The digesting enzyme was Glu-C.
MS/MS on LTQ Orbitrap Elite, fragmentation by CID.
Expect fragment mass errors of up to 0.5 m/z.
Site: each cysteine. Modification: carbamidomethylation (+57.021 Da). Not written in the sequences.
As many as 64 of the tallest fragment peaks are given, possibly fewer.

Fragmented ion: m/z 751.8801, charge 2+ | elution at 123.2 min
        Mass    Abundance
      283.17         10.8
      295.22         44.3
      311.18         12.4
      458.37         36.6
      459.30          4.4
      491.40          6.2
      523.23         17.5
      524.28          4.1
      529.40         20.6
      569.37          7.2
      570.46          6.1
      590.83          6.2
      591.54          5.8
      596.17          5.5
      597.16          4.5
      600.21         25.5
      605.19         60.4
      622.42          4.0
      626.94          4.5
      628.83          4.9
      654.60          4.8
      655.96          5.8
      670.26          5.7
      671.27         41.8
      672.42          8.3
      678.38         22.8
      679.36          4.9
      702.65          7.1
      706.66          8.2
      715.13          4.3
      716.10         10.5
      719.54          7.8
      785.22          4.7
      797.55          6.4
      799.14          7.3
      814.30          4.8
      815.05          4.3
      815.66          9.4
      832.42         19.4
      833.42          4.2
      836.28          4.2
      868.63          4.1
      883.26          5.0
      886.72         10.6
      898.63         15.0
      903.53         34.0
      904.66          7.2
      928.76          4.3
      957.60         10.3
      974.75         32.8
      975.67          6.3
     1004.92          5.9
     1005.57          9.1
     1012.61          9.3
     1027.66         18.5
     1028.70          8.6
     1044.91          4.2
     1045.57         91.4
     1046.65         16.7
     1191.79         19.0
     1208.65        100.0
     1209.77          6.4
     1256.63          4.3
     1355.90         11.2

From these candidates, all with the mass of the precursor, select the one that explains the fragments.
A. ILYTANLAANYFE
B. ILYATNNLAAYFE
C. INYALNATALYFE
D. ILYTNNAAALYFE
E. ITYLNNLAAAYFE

E. b and y ion matches: 7 for A, 9 for B, 7 for C, 10 for D and 16 for E.

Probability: 0.99
Peak identities:
- b11+, 1208.65
- b10+, 1045.57
- b5+, 605.19
- y2+, 295.22
- y6+, 671.27
- y3+, 458.37
- b8+, 903.53
- b9+, 974.75
- y5+, 600.21
- y4+, 529.40
- b7+, 832.42
- b11-NH3+, 1191.79
- b10-H2O+, 1027.66
- b10+ isotope, 1046.65
- y8+, 898.63
- b12+, 1355.90
- b9-NH3+, 957.60
- b7-NH3+, 815.66
- y9+, 1012.61
- b10-H2O+ isotope, 1028.70
- y6+ isotope, 672.42
- b6+, 719.54
- b8+ isotope, 904.66
- b11+ isotope, 1209.77
- b9+ isotope, 975.67
- b4+, 491.40
- y3+ isotope, 459.30
- b7+ isotope, 833.42